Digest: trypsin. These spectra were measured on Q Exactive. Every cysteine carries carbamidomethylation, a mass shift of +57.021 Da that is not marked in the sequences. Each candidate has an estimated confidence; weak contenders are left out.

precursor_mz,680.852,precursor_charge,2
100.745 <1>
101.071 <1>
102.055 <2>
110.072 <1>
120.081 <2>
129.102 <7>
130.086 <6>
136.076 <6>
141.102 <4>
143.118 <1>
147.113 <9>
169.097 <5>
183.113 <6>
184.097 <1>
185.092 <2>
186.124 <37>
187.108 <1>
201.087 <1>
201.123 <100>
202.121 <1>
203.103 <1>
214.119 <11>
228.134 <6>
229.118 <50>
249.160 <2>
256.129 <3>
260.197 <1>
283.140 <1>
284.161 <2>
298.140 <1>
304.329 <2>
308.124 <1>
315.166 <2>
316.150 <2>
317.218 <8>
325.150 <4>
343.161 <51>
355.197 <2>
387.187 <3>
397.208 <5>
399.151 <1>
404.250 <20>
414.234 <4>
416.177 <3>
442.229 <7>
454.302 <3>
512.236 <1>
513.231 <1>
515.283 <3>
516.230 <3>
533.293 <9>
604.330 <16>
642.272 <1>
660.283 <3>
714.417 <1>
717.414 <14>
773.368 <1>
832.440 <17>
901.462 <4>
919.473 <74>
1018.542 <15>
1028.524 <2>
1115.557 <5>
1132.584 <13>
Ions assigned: y1 +K 147.113, y2 +L 260.197, y3 +G 317.218, y4 +S 404.250, y5 +E 533.293, y6 +A 604.330, y7 +L 717.414, y8 +D 832.440, y9 +S 919.473, y10 +V 1018.542, y11 +N 1132.584, b2 +DL 229.118, b3 +N 343.161, b4 +V 442.229, y1-H2O 129.102, y1-NH3 130.086, y5-H2O 515.283, y9-H2O 901.462, y11-NH3 1115.557, b3-H2O 325.150, b5-NH3 512.236, a2 201.123, a3 315.166, a4 414.234, internal VS-H2O 169.097, internal NV-CO 186.124, internal VS 187.108, internal AE 201.087, internal NV 214.119, internal LN 228.134, internal SDL-H2O 298.140, internal SDL 316.150, internal SDLA 387.187, internal NVSD 416.177, immonium E 102.055
Leading candidate: DLNVSDLAESGLK
Est. probability: 99%
PTMs: none | Formula: C57H97N15O23 | Matched intensity: 89% | Cleavages seen: 11 of 12 | Precursor neutral mass: 1359.689 Da | Residues the ladder does not order: D1-L2